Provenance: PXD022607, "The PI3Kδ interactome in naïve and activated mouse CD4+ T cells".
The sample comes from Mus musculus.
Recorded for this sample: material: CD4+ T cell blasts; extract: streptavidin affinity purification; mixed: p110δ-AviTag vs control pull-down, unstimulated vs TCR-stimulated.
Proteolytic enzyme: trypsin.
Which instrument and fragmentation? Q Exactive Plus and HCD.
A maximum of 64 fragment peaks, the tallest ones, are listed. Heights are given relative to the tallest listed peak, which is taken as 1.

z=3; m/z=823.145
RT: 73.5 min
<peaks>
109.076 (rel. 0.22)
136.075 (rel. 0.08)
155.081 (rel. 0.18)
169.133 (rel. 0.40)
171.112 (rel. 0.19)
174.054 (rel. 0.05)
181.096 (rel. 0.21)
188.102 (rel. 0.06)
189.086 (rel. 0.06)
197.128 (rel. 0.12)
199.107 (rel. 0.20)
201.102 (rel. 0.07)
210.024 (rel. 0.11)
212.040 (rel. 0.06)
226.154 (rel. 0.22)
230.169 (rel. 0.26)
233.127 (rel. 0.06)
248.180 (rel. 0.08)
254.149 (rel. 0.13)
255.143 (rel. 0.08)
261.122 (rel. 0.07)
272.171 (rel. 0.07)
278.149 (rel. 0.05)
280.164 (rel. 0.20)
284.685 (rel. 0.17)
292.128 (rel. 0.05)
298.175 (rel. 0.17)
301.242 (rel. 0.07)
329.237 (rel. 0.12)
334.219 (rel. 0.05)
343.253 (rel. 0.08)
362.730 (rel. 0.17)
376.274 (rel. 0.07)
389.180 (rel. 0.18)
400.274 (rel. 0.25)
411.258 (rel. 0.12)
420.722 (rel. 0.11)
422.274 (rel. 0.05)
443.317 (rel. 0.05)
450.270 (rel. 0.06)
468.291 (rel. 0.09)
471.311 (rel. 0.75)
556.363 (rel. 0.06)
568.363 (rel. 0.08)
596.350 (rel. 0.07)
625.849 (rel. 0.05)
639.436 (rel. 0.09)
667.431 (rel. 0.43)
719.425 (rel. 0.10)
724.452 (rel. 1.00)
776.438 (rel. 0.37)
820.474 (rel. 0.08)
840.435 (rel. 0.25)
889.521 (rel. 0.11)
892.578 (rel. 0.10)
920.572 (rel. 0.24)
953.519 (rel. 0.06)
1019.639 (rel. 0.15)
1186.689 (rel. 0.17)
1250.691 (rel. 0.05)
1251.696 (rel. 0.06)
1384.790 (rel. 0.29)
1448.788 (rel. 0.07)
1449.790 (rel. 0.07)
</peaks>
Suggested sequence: (+229.16)-VAAPVGPVVPTPTVLPM(+15.99)GAPVPR, secure, 98%
Chemical formula: C111[13C]4H192N27[15N]O29S
Theoretical neutral mass: 2466.4235 Da
Explained intensity: 77%
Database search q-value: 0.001
Source protein: Splicing factor 3B subunit 2 (Sf3b2, Q3UJB0)
Taxon: Mus musculus
Precursor neutral mass: 2466.413 Da
Peak assignments:
272.17	y2
468.29	y4
596.35	y6
840.44	y8
420.72	y8²⁺
953.52	y9
1250.69	y12
625.85	y12²⁺
1448.79	y14
329.24	b1
400.27	b2
471.31	b3
568.36	b4
667.43	b5
724.45	b6
920.57	b8
1019.64	b9
255.14	y2-NH3
776.44	y8-CH4SO
889.52	y9-CH4SO
1186.69	y12-CH4SO
1384.79	y14-CH4SO
301.24	a1
443.32	a3
639.44	a5
892.58	a8
155.08	internal GP
169.13	internal PV-CO
171.11	internal PT-CO
181.10	internal PT-H2O
197.13	internal PV
199.11	internal PT
254.15	internal PVG
280.16	internal VPT-H2O
298.18	internal VPT
411.26	internal PTVL
450.27	internal PVGPV
230.17	tag ion
1251.70	y12 iso1
1449.79	y14 iso1